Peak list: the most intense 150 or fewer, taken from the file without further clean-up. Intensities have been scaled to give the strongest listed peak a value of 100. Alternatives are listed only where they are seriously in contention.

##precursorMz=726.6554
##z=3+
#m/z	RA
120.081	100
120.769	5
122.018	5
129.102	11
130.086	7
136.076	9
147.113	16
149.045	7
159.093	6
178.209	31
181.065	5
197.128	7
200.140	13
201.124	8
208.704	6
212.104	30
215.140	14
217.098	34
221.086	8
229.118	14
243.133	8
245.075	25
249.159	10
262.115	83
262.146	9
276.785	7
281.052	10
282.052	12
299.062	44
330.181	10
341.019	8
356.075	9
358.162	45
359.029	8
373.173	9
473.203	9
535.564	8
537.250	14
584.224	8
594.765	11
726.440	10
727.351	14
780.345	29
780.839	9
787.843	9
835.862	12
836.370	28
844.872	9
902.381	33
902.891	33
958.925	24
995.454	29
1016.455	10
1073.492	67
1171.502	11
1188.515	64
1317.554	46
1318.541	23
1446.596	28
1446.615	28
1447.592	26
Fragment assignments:
120.081: imm F
262.115: b2+
1073.492: y8+
1188.515: y9+
1317.554: y10+
358.162: int LDE
902.891: y14++ iso1
902.381: y14++
780.345: y12++
836.370: y13-NH3++
1446.596: y11+
1447.592: y11+ iso1
245.075: int DE
958.925: b15++
147.113: y1+
537.250: y8++
229.118: int LD
215.140: int EI-CO
835.862: y13-H2O++
129.102: y1-H2O+
594.765: y9++
1171.502: y9-NH3+
473.203: b4-NH3+
844.872: y13++
373.173: y3-H2O+
136.076: imm Y
201.124: int LD-CO
243.133: int EI
130.086: y1-NH3+
Interpretation: FNLDEIEEN(+0.98)SYREFEDK (prob. 0.99)
Explained intensity: 65%
Organism: Trichoplusia ni
Order not fixed by the main ion series: F1-N2, S10-E15

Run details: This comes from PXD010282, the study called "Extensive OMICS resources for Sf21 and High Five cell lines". Organisms in this study: Spodoptera frugiperda and Trichoplusia ni. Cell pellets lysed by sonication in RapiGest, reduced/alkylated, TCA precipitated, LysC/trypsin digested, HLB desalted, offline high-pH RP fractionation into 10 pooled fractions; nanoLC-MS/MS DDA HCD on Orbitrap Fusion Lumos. The sample: strain: High Five; material: cells; extract: tryptic peptides, high pH reversed-phase prefractionated; method: MaxQuant Andromeda peak list, HCD FTMS. Peptides were produced with trypsin as the protease. Processing: isotope clusters collapsed and converted to charge 1; other peaks left as measured.